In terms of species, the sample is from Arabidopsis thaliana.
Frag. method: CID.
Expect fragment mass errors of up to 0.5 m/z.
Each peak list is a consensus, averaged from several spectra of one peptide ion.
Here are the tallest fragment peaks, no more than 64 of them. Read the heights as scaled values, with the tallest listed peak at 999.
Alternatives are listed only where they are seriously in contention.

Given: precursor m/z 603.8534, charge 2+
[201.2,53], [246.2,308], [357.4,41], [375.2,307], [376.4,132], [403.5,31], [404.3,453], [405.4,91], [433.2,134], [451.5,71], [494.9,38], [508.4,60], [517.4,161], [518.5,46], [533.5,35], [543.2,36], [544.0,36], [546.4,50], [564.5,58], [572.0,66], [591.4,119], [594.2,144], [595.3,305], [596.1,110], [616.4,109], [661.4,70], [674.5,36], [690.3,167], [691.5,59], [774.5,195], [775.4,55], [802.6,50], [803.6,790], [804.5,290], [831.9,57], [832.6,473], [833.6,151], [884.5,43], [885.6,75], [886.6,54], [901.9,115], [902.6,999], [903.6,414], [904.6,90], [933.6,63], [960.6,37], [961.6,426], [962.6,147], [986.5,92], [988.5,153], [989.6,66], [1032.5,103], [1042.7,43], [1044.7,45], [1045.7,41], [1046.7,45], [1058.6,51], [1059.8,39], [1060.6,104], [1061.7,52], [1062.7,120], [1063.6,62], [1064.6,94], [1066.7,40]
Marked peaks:
246.2,y2
375.2,y3
404.3,b1
405.4,b1 isotope
517.4,b2
518.5,b2 isotope
591.4,y5
595.3,p-H2O++
616.4,b3
690.3,y6
691.5,y6 isotope
803.6,y7
804.5,y7 isotope
832.6,b5
833.6,b5 isotope
933.6,a6
961.6,b6
962.6,b6 isotope
1032.5,b7
Candidates:
1. (+304.21)-VLVTDEAR (0.99)
Molecular formula: C45[13C]7H91N14[15N]O17; Bond coverage: 6 of 7